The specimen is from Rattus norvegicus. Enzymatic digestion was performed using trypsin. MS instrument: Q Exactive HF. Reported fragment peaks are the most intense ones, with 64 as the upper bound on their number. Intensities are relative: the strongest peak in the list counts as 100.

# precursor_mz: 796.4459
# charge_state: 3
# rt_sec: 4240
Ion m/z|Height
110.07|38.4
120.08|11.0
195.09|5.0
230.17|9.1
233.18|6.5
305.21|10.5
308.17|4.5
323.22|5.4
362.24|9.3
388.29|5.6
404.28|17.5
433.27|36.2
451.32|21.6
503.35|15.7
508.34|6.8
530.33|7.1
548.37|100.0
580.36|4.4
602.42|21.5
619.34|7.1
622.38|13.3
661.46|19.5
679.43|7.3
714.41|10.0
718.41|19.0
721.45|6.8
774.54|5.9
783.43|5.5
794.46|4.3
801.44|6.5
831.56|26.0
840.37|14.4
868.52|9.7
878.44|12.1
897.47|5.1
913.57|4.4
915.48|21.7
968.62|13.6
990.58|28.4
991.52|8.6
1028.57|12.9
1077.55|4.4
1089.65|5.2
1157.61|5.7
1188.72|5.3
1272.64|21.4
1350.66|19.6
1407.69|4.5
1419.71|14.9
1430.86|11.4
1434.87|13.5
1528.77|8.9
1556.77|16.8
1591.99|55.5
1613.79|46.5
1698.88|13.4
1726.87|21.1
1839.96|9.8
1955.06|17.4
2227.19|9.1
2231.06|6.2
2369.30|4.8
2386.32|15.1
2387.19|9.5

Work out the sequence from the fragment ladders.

Precursor (3+) at m/z 796.4459: neutral mass 2386.316 Da.

y series from the C-terminal end, starting value H2O + H+ (19.018):
y1 451.32: +432.30 = K(+304.21)
y2 548.37: +97.05 = P
y3 661.46: +113.09 = L/I
y4 774.54: +113.08 = L/I
y5 831.56: +57.02 = G
y6 968.62: +137.06 = H
y? 1955.06: +986.44 = a gap, not read here
From: last y ion; to: whole peptide (MH+); difference: 432.26 = possibly Q, or A + G, after taking off the terminal +304.21

b series, read from the N-terminus, starting from a proton (1.007):
b1 362.24: +361.23 = G with the terminal +304.21
b2 433.27: +71.03 = A
b3 530.33: +97.06 = P
b5 714.41: +184.08 = possibly P + S
b6 801.44: +87.03 = S
b7 915.48: +114.04 = N
b8 1028.57: +113.09 = L/I
b9 1157.61: +129.04 = E
b10 1272.64: +115.03 = D
b11 1419.71: +147.07 = F
b12 1556.77: +137.06 = H
b13 1613.79: +57.02 = G
b14 1726.87: +113.08 = L/I
b15 1839.96: +113.09 = L/I
From the final b ion to the whole peptide (MH+ minus water): 529.35 = possibly K(+304.21) + P

That gives (+304.21)-GAP(184.08 Da)SNLEDFHGLLPK(+304.21); these steps do not settle the rest. Read L as L or I.

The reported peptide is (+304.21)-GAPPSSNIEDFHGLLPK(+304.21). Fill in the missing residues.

PS accounts for the 184.08 gap (calc. 184.085).
Peptide mass: 2386.314 Da (calculated).

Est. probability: 99%
Peak labels: 451.32 = y1, 548.37 = y2, 661.46 = y3, 774.54 = y4, 831.56 = y5, 968.62 = y6, 1955.06 = y15, 362.24 = b1, 433.27 = b2, 530.33 = b3, 714.41 = b5, 801.44 = b6, 915.48 = b7, 1028.57 = b8, 1157.61 = b9, 1272.64 = b10, 1419.71 = b11, 1556.77 = b12, 1613.79 = b13, 1726.87 = b14, 1839.96 = b15, 783.43 = b6-H2O, 897.47 = b7-H2O, 1528.77 = a12, 1698.88 = a14, 195.09 = internal HG, 308.17 = internal HGL, 110.07 = Imm-H, 120.08 = Imm-F, 305.21 = tag ion